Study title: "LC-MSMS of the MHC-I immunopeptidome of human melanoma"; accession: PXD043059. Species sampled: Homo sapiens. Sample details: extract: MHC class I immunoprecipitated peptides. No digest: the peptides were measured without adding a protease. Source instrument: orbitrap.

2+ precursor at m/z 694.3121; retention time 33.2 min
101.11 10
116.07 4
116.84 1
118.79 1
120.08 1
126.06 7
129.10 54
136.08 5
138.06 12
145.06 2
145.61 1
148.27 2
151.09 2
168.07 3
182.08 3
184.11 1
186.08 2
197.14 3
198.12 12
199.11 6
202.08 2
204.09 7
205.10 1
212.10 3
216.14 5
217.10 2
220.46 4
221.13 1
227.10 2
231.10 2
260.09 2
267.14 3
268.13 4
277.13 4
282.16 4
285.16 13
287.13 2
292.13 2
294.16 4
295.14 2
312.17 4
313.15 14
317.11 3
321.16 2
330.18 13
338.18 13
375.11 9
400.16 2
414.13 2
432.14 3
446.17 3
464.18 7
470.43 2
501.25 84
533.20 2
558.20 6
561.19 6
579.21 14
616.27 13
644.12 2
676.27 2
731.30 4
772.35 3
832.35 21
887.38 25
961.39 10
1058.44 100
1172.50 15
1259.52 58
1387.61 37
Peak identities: 182.08 -> y1 +Y | 338.18 -> y2 +R | 501.25 -> y3 +Y | 616.27 -> y4 +D | 731.30 -> y5 +D | 832.35 -> y6 +T | 961.39 -> y7 +E | 1058.44 -> y8 +P | 1172.50 -> y9 +N | 1259.52 -> y10 +S | 216.14 -> b2 +KS | 330.18 -> b3 +N | 772.35 -> b7 | 887.38 -> b8 +D | 321.16 -> y2-NH3 | 198.12 -> b2-H2O | 199.11 -> b2-NH3 | 312.17 -> b3-H2O | 313.15 -> b3-NH3 | 101.11 -> a1 | 1387.61 -> precursor | 184.11 -> internal-NP-CO | 202.08 -> internal-SN | 212.10 -> internal-NP | 227.10 -> internal-PE | 231.10 -> internal-ET | 558.20 -> internal-PETDD | 136.08 -> Imm-Y
Possible sequences:
  KSNPETDDYRY (99%)
Modifications: none
Share of listed intensity explained: 69%
Cleavages seen: 10 of 10
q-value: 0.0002
Protein's organism: Homo sapiens
Order taken from the database: none